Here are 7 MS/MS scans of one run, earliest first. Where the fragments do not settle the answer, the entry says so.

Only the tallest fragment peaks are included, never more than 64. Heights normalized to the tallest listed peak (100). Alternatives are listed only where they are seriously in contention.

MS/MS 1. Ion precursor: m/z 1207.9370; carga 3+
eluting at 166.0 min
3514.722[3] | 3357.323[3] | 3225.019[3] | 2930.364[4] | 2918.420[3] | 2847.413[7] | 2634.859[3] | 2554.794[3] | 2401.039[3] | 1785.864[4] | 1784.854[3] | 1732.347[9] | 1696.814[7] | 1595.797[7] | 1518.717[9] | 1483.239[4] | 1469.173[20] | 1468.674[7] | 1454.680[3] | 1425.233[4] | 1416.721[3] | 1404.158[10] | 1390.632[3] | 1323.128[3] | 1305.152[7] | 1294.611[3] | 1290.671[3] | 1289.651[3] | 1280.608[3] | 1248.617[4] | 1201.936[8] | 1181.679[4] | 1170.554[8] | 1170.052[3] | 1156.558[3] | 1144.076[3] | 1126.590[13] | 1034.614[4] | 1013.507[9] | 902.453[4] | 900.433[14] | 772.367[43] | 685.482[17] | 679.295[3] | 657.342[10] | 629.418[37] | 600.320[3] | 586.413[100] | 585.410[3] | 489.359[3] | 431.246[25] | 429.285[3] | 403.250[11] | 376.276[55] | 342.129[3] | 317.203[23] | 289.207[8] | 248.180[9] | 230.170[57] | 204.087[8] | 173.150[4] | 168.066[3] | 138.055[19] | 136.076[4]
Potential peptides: {"[+229.1629]-SNPEDQILYQTERYN[+0.9840]EETFGYEVPIK[+229.1629]": "very likely, 85%", "[+229.1629]-SNPEDQILYQ[+0.9840]TERYNEETFGYEVPIK[+229.1629]": "long shot, 5%"}
Localization is not certain.
Error: -1.0 ppm
Neutral mass: 3620.789 Da
Fragment matches for the first candidate: 586.413 [y3]; 230.170 [intact tag]; 376.276 [y1]; 772.367 [b5]; 431.246 [b2]; 317.203 [b1]; 1469.173 [b22^2]; 685.482 [y4]; 900.433 [b6]; 1126.590 [b8]; 403.250 [a2]; 657.342 [b4]; 1518.717 [b23^2]; 1013.507 [b7]; 289.207 [a1]; 1201.936 [parent-H2O^3]; 1170.554 [b17^2]; 1305.152 [y19^2]; 136.076 [imm(Y)]; 1181.679 [y8]; 1034.614 [y7]; 902.453 [b13^2]; 1248.617 [y18^2]; 1483.239 [y22^2]; 1323.128 [b20^2]; 342.129 [internal-PED]; 1289.651 [b9]; 1294.611 [b19^2]; 1416.721 [y21-H2O^2]; 489.359 [y2]

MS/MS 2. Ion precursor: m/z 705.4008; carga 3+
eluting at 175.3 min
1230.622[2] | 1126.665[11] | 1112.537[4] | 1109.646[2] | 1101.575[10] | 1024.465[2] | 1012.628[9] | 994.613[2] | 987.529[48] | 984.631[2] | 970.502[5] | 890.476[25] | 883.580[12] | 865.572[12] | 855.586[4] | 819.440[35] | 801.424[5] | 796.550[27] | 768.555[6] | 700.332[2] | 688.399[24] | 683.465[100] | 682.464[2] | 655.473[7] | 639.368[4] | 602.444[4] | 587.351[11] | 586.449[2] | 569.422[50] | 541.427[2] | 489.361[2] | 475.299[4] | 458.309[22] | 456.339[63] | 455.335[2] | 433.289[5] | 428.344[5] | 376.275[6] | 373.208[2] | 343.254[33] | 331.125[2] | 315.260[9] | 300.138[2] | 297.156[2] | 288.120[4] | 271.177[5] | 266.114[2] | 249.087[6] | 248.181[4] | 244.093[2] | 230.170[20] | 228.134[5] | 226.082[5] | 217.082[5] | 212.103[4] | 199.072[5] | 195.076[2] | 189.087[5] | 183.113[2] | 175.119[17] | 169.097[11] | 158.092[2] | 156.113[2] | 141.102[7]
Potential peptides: {"[+229.1629]-LLLNLSENPAMTEGLLR as its M+1 isotope": "near certain, 99%"}
Neutral mass: 2113.181 Da (M+1 peak)
Fragment matches: 683.465 [b4]; 456.339 [b2]; 569.422 [b3]; 987.529 [y9]; 819.440 [y7]; 343.254 [b1]; 796.550 [b5]; 890.476 [y8]; 688.399 [y6]; 458.309 [y4]; 230.170 [intact tag]; 175.119 [y1]; 865.572 [b6-H2O]; 883.580 [b6]; 587.351 [y5]; 1126.665 [b8]; 169.097 [internal-PA]; 1101.575 [y10]; 315.260 [a1]; 1012.628 [b7]; 141.102 [internal-PA-CO]; 655.473 [a4]; 768.555 [a5]; 189.087 [internal-SE-CO]; 228.134 [internal-LN]; 226.082 [internal-EN-H2O]; 271.177 [y2-NH3]; 428.344 [a2]; 199.072 [internal-SE-H2O]; 970.502 [y9-NH3]; 217.082 [internal-SE]; 801.424 [y7-H2O]; 288.120 [internal-TEG]; 212.103 [internal-NP]; 855.586 [a6]; 541.427 [a3]; 244.093 [internal-EN]; 994.613 [b7-H2O]; 300.138 [internal-PAM]; 1230.622 [y11]; 1109.646 [b8-NH3]; 158.092 [y1-NH3]; 984.631 [a7]; 331.125 [internal-SEN]

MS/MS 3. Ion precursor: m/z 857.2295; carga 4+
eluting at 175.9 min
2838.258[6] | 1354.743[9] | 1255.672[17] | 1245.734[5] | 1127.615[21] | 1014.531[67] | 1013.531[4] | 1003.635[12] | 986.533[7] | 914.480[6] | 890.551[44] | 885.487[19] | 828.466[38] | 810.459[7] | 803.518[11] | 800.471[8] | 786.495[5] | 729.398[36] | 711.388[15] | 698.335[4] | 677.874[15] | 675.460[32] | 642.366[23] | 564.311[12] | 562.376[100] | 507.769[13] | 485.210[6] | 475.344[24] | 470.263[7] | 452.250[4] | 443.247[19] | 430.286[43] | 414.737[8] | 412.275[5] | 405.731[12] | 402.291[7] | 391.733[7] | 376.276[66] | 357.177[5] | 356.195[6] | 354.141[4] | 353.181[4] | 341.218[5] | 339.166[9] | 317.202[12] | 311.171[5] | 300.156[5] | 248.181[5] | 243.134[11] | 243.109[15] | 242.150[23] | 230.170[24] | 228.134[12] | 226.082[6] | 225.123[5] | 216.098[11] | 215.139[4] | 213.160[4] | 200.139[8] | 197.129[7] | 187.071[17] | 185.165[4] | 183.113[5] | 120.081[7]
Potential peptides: {"[+229.1629]-SIPDSVGELQVIELN[+0.9840]LNQNQISQISVK[+229.1629] as its M+1 isotope": "toss-up, 40%", "[+229.1629]-SIPDSVGELQVIELNLN[+0.9840]QNQISQISVK[+229.1629] as its M+1 isotope": "long shot, 30%", "[+229.1629]-SIPDSVGELQVIELNLNQ[+0.9840]NQISQISVK[+229.1629] as its M+1 isotope": "long shot, 5%", "[+229.1629]-SIPDSVGELQVIELNLNQNQISQISVK[+229.1629] as its M+2 isotope": "long shot, 5%"}
The extra dalton could be deamidation or an isotope peak.
Neutral mass: 3424.889 Da (M+1 peak)
Fragment matches for the first candidate: 562.376 [y3]; 1014.531 [b8]; 376.276 [y1]; 890.551 [y6]; 430.286 [b2]; 828.466 [b6]; 729.398 [b5]; 675.460 [y4]; 230.170 [intact tag]; 475.344 [y2]; 242.150 [internal-LQ]; 642.366 [b4]; 1127.615 [b9]; 885.487 [b7]; 1255.672 [b10]; 187.071 [internal-GE]; 243.109 [internal-NQ]; 711.388 [b5-H2O]; 1003.635 [y7]; 317.202 [b1]; 228.134 [internal-QV]; 216.098 [internal-SQ]; 803.518 [y5]; 243.134 [internal-EL]; 1354.743 [b11]; 200.139 [internal-QV-CO]; 800.471 [a6]; 810.459 [b6-H2O]; 986.533 [a8]; 402.291 [a2]; 470.263 [internal-ELQV]; 356.195 [internal-LNQ]; 485.210 [internal-NQNQ]; 225.123 [internal-EL-H2O]; 341.218 [internal-LQV]; 1245.734 [y9]; 786.495 [y5-NH3]; 412.275 [b2-H2O]; 300.156 [internal-GEL]; 213.160 [internal-VI]; 215.139 [internal-EL-CO]; 185.165 [internal-VI-CO]

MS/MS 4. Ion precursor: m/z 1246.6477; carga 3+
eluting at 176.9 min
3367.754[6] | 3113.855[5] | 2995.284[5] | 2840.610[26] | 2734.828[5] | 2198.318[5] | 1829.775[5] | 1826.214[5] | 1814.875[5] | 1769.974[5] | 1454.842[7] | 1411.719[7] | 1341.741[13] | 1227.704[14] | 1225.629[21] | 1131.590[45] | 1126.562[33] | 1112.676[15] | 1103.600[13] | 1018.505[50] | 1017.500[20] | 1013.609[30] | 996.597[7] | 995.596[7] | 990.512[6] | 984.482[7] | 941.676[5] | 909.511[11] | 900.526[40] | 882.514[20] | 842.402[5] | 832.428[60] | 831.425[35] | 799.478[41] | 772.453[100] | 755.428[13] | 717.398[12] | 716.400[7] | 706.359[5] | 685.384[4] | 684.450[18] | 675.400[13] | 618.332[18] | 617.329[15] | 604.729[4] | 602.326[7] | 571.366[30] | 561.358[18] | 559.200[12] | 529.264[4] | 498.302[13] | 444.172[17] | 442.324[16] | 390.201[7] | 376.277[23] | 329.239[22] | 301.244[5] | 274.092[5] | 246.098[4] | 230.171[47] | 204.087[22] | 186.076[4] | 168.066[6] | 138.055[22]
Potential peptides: {"[+229.1629]-VLELDTLVDNLSIDPSSGDIWVGC[+57.0215]HPNGQK[+229.1629] as its M+1 isotope": "near certain, 99%"}
Neutral mass: 3736.921 Da (M+1 peak)
Fragment matches: 772.453 [y5]; 230.171 [intact tag]; 799.478 [b5]; 900.526 [b6]; 1126.562 [y8]; 1013.609 [b7]; 571.366 [b3]; 376.277 [y1]; 329.239 [b1]; 1225.629 [y9]; 882.514 [b6-H2O]; 684.450 [b4]; 561.358 [y3]; 444.172 [internal-PSSGD]; 442.324 [b2]; 1112.676 [b8]; 1227.704 [b9]; 1341.741 [b10]; 755.428 [y5-NH3]; 675.400 [y4]; 909.511 [y6]; 995.596 [b7-H2O]; 996.597 [b7-H2O isotope]; 1411.719 [y10]; 1454.842 [b11]; 984.482 [y16^2]; 1769.974 [b14]; 301.244 [a1]; 706.359 [y10^2]

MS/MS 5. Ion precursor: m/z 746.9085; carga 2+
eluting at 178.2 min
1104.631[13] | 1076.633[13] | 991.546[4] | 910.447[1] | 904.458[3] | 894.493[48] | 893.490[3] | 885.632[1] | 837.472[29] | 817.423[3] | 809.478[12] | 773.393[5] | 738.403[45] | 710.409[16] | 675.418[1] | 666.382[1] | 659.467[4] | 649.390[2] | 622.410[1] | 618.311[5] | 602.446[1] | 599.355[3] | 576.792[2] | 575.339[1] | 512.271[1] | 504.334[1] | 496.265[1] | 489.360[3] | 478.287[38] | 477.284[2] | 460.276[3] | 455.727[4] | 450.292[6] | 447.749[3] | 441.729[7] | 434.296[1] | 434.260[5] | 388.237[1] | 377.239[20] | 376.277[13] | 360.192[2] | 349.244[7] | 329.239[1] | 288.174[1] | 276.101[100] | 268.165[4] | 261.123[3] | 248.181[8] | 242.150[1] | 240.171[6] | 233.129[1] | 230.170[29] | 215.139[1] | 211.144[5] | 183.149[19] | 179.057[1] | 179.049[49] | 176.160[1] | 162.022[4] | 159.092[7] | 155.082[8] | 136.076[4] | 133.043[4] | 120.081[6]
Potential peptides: {"[+229.1629]-FTPYVGPIIPC[+57.0215]": "near certain, 99%"}
Error: +1.7 ppm
Neutral mass: 1491.802 Da
Fragment matches: 276.101 [y2]; 179.049 [y1]; 894.493 [b6]; 738.403 [b4]; 478.287 [b2]; 837.472 [b5]; 230.170 [intact tag]; 377.239 [b1]; 183.149 [internal-PI-CO]; 710.409 [a4]; 1076.633 [a8]; 1104.631 [b8]; 809.478 [a5]; 155.082 [internal-GP]; 349.244 [a1]; 120.081 [imm(F)]; 450.292 [a2]; 211.144 [internal-PI]; 268.165 [internal-GPI]; 133.043 [imm(C(cam))]; 136.076 [imm(Y)]; 991.546 [b7]; 261.123 [internal-PY]; 460.276 [b2-H2O]; 360.192 [internal-PYV]; 575.339 [b3]; 233.129 [internal-PY-CO]

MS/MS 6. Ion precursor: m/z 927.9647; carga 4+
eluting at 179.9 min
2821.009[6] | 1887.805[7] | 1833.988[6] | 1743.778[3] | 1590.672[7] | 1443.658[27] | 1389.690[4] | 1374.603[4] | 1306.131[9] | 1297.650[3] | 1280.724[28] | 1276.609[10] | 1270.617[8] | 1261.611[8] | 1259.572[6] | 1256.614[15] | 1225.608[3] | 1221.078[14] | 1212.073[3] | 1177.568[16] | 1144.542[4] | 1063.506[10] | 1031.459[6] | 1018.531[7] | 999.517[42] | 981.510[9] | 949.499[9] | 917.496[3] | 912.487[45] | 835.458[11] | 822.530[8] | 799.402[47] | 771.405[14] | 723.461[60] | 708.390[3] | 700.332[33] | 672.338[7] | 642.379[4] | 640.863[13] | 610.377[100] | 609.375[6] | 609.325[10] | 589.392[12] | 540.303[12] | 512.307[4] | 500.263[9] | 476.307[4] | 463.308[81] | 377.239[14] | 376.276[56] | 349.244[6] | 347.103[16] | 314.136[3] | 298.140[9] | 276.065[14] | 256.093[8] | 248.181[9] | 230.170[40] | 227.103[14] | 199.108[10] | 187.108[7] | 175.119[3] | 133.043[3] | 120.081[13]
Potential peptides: {"[+229.1629]-FYC[+57.0215]VLSPEASEDDLNRLDSVAC[+57.0215]DVLFSK[+229.1629] as its M+1 isotope": "near certain, 99%"}
Neutral mass: 3707.830 Da (M+1 peak)
Fragment matches: 610.377 [y3]; 463.308 [y2]; 723.461 [y4]; 376.276 [y1]; 799.402 [b4]; 912.487 [b5]; 999.517 [b6]; 230.170 [intact tag]; 700.332 [b3]; 1443.658 [b23^2]; 347.103 [internal-AC[+57.0215]D]; 1177.568 [b18^2]; 771.405 [a4]; 276.065 [internal-C[+57.0215]D]; 1221.078 [b19^2]; 377.239 [b1]; 227.103 [internal-PE]; 120.081 [imm(F)]; 540.303 [b2]; 199.108 [internal-PE-CO]; 1063.506 [b16^2]; 1306.131 [b21^2]; 298.140 [internal-PEA]; 981.510 [b6-H2O]; 1261.611 [b20-H2O^2]; 822.530 [y5]; 1270.617 [b20^2]; 187.108 [internal-SV]; 672.338 [a3]; 349.244 [a1]; 512.307 [a2]; 133.043 [imm(C(cam))]; 1225.608 [b8]; 1212.073 [b19-H2O^2]; 314.136 [internal-SPE]

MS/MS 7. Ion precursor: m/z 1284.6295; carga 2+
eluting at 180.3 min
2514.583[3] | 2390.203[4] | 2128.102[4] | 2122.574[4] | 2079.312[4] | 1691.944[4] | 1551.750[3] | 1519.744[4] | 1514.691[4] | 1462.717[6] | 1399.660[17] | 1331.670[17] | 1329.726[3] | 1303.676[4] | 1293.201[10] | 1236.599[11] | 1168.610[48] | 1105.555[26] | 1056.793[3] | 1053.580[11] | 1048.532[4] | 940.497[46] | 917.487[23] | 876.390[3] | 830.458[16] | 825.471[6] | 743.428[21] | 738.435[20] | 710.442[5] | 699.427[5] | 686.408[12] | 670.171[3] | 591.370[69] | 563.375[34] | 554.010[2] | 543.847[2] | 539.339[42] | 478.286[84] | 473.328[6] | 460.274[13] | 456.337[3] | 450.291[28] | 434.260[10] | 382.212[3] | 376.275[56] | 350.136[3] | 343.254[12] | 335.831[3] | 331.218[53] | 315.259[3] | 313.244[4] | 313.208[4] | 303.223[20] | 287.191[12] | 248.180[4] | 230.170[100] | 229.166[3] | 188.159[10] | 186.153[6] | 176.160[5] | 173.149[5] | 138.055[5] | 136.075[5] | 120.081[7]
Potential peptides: {"[+229.1629]-TFIFSDLDYMGMSSGFYK[+229.1629] as its M+1 isotope": "near certain, 99%"}
Neutral mass: 2567.244 Da (M+1 peak)
Fragment matches: 230.170 [intact tag]; 478.286 [b2]; 591.370 [b3]; 376.275 [y1]; 331.218 [b1]; 1168.610 [b8]; 940.497 [b6]; 539.339 [y2]; 563.375 [a3]; 450.291 [a2]; 1105.555 [y8]; 917.487 [y6]; 743.428 [y4]; 738.435 [b4]; 303.223 [a1]; 1331.670 [b9]; 1399.660 [y10]; 830.458 [y5]; 460.274 [b2-H2O]; 686.408 [y3]; 1053.580 [b7]; 1236.599 [y9]; 120.081 [imm(F)]; 825.471 [b5]; 1462.717 [b10]; 710.442 [a4]; 136.075 [imm(Y)]; 1303.676 [a9]; 1519.744 [b11]; 1514.691 [y11]; 1048.532 [y7]; 350.136 [internal-FSD]

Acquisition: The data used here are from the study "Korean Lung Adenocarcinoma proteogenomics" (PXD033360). Sampled organism(s): Homo sapiens. Sample details: material: lung tissue; clinical group: never-smoker lung adenocarcinoma without EGFR or ALK alteration; extract: tryptic peptides, high-pH reversed-phase fraction, global proteome; fraction: 21. The sample was digested using trypsin. Peptides were fragmented with HCD and the spectra were recorded on Q Exactive.